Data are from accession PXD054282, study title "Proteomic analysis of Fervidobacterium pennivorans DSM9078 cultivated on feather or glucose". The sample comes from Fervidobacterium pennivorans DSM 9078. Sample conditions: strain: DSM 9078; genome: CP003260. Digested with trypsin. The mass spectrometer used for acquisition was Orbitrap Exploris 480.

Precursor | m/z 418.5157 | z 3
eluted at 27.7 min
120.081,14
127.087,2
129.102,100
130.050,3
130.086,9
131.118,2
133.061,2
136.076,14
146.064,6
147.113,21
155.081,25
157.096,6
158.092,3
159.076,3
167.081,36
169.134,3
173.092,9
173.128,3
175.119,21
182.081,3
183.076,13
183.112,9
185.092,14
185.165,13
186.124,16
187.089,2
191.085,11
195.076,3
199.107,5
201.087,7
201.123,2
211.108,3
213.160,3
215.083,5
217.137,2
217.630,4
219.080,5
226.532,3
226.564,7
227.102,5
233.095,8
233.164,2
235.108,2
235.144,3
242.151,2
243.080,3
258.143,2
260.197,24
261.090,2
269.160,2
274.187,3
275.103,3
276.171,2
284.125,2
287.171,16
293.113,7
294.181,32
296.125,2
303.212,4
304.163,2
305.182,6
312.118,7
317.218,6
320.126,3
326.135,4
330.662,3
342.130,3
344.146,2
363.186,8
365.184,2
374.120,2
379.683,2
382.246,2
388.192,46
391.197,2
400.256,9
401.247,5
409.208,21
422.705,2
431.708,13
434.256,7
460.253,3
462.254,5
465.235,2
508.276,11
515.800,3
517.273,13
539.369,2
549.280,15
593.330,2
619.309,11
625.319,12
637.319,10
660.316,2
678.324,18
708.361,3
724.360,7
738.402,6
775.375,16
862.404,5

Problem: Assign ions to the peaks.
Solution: y1+ +R = 175.119; y2+ +K = 303.212; y3+ +M = 434.256; y3++ = 217.630; y4+ +D = 549.280; y5+ +E = 678.324; y6+ +P = 775.375; y6++ = 388.192; y7+ +S = 862.404; y7++ = 431.708; b2+ +EM = 261.090; y1-NH3+ = 158.092; y5-H2O+ = 660.316; y5-H2O++ = 330.662; y6-NH3++ = 379.683; y7-H2O++ = 422.705; b2-H2O+ = 243.080; b3-H2O+ = 374.120; a2+ = 233.095; internal PED = 342.130

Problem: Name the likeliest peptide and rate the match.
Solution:
  EMMSPEDMKR 0.99
Further peaks fit a co-eluting peptide: EAEVDFK, 2+, precursor 419.20. Ions: y1+ = 147.113; b2+ = 201.087; y2+ = 294.181; y3+ = 409.208; y4+ = 508.276; y5+ = 637.319; y6+ = 708.361